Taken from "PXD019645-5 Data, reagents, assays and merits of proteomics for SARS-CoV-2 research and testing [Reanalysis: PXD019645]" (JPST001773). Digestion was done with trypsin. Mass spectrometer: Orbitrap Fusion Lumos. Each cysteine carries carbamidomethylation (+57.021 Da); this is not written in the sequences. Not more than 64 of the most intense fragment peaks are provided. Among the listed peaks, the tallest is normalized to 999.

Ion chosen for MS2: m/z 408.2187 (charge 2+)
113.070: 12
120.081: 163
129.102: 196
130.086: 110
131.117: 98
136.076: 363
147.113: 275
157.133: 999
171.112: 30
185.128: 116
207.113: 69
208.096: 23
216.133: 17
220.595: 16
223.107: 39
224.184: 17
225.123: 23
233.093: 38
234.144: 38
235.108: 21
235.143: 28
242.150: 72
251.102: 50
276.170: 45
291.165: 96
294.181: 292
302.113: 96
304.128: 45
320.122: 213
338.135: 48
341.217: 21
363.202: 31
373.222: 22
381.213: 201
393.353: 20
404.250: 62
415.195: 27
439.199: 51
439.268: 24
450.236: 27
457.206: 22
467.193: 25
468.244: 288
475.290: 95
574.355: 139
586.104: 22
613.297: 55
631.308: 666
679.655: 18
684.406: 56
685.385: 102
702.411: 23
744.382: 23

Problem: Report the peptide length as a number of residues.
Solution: It has 7 residues.

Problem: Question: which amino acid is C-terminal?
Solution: K, that is, lysine.

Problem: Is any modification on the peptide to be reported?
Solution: No, none.

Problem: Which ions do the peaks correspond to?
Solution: 157.133 -> a2, 631.308 -> y5, 136.076 -> immonium Y, 294.181 -> y2, 468.244 -> y4, 147.113 -> y1, 320.122 -> internal-YSS-H2O, 381.213 -> y3, 129.102 -> y1-H2O, 120.081 -> immonium F, 185.128 -> b2, 130.086 -> y1-NH3, 207.113 -> internal-SF-CO, 613.297 -> y5-H2O, 251.102 -> internal-YS, 338.135 -> internal-YSS, 276.170 -> y2-H2O, 223.107 -> internal-YS-CO, 233.093 -> internal-YS-H2O, 363.202 -> y3-H2O, 450.236 -> y4-H2O, 235.108 -> internal-SF

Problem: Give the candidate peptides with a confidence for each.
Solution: AIYSSFK
Match probability: 99%
Could also be: none close

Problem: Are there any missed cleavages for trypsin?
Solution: No, none.

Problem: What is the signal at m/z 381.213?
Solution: At m/z 381.213 the ion is y3, which denotes the last 3 residues (SFK), charge 1+.